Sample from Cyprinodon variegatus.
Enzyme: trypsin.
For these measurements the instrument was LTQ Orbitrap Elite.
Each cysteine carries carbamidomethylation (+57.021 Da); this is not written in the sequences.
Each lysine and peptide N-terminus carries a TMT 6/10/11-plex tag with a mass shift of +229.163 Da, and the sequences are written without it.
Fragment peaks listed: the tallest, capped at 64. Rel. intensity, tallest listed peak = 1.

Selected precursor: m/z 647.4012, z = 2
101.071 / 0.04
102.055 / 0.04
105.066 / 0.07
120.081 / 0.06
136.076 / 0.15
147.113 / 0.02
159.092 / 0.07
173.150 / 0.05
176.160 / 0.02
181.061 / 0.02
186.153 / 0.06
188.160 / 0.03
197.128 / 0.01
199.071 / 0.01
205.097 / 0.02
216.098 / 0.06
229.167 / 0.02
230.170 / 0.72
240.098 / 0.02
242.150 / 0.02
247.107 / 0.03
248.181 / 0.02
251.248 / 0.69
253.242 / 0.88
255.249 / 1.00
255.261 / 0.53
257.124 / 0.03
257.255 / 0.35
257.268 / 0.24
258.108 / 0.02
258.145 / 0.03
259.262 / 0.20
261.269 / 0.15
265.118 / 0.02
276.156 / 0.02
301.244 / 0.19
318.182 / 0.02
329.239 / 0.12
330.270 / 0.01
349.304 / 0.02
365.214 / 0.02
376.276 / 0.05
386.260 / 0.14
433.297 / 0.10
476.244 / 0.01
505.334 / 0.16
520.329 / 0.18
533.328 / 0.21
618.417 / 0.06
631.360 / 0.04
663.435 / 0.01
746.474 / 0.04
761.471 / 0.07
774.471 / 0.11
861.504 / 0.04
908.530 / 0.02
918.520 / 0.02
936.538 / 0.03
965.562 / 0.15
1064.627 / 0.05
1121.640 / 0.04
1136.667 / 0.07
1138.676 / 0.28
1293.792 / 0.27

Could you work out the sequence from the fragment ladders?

The precursor at m/z 647.4012 with charge 2+ has a neutral mass of 1292.788 Da.

y fragments, read from the C-terminus, starting with one water and one proton (19.018):
y1 376.276: +357.258 = K(+229.16)
y2 433.297: +57.021 = G
y3 520.329: +87.032 = S
y5 761.471: +241.142 = maybe L/I + Q; order not shown
y7 965.562: +204.091 = maybe F + G; order not shown
From the end of the y ladder to the whole peptide (MH+): 328.23 = V with the terminal +229.16

b ladder (N-terminus first), start = proton (1.007):
b1 329.239: +328.232 = V with the terminal +229.16
b2 386.260: +57.021 = G
b3 533.328: +147.068 = F
b5 774.471: +241.143 = maybe L/I + Q; order not shown
b6 861.504: +87.033 = S
b7 918.520: +57.016 = G
Step from the last b ion to MH+ less water: 357.26 = K(+229.16)

Together the steps give VGF[241.143]SGK, with each open stretch written as its mass.

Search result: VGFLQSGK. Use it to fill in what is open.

241.143 Da is LQ, whose residues add up to 241.143.
Total: 1292.786 Da calculated, 1292.788 Da from the precursor.

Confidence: 99%
What each peak is: 101.071 imm. Q, 120.081 imm. F, 230.170 intact tag, 301.244 a1, 329.239 b1, 376.276 y1, 386.260 b2, 433.297 y2, 505.334 a3, 520.329 y3, 533.328 b3, 631.360 y4-NH3, 746.474 a5, 761.471 y5, 774.471 b5, 861.504 b6, 918.520 b7, 965.562 y7, 1293.792 prec